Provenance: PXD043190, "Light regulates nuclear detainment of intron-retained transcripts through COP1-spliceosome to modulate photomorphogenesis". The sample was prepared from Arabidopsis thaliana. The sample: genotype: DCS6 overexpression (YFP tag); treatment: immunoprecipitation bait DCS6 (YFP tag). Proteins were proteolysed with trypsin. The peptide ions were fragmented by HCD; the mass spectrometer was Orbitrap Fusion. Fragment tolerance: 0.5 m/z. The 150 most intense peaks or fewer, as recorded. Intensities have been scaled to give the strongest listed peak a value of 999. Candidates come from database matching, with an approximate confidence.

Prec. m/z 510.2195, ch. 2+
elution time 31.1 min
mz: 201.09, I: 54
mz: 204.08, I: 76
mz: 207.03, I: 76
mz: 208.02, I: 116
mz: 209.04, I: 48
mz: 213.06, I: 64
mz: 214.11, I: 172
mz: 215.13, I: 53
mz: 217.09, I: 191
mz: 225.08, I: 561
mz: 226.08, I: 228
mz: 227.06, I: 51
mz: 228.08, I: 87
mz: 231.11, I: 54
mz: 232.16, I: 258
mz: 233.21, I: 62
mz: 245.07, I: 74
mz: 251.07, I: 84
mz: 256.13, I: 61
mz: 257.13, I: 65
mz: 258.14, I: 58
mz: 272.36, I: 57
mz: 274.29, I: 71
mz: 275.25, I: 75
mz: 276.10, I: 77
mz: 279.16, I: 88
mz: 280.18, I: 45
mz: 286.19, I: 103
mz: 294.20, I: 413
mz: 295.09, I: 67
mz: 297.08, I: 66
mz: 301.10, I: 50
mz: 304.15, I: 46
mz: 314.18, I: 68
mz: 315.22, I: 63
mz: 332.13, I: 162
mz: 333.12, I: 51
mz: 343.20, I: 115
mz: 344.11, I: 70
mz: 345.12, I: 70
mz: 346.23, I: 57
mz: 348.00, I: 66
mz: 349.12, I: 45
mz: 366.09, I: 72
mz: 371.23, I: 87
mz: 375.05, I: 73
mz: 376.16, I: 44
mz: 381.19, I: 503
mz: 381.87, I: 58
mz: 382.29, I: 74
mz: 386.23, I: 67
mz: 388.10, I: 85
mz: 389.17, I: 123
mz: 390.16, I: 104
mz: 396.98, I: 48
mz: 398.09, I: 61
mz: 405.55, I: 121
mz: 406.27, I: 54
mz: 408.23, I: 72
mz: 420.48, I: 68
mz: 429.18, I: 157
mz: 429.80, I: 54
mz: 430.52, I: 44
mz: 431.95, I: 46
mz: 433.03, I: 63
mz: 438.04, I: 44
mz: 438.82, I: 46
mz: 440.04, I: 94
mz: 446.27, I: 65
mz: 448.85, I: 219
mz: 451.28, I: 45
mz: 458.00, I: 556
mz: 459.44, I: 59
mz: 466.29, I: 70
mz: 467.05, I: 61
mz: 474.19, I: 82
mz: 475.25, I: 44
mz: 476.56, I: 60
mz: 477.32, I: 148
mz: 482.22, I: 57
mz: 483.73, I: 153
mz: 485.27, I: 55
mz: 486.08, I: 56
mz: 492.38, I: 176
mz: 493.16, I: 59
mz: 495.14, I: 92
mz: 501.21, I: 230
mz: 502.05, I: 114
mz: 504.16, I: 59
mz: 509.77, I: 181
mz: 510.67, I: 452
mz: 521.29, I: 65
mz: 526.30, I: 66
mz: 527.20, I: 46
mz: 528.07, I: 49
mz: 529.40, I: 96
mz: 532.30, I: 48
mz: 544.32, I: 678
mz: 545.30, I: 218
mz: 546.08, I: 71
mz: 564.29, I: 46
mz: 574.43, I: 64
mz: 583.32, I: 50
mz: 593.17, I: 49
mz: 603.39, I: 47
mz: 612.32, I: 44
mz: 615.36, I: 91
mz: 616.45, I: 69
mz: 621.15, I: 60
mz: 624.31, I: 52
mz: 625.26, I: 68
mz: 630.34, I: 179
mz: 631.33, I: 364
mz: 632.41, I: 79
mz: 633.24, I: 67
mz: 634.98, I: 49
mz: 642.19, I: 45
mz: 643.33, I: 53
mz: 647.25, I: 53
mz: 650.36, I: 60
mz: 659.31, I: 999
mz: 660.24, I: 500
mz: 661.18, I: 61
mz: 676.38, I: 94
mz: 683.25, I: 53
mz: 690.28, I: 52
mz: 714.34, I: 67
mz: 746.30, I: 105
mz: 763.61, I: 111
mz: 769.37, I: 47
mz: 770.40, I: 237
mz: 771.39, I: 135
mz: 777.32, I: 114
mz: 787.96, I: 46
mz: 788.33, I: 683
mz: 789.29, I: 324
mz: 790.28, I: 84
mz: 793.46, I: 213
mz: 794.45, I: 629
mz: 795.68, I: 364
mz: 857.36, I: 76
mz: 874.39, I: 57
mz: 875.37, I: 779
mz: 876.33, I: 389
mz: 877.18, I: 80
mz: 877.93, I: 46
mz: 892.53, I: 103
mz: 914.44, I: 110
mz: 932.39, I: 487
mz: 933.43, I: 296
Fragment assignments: 204.08 (a3), 214.11 (b3-H2O), 232.16 (b3), 294.20 (y2), 343.20 (b4-H2O), 381.19 (y3), 501.21 (parent-H2O^2), 526.30 (y4-H2O), 544.32 (y4), 545.30 (y4 M+1), 659.31 (y5), 660.24 (y5 M+1), 788.33 (y6), 789.29 (y6 M+1), 857.36 (y7-H2O), 875.37 (y7), 876.33 (y7 M+1), 914.44 (y8-H2O), 932.39 (y8), 933.43 (y8 M+1)
Call: SGSEDYSFK [confident]
PTMs: none | Formula: C44H62N10O18 | Precursor error: +0.1 ppm | Intensity explained: 37% | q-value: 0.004 | Neutral mass: 1018.424 Da | Termini: one end was not made by the enzyme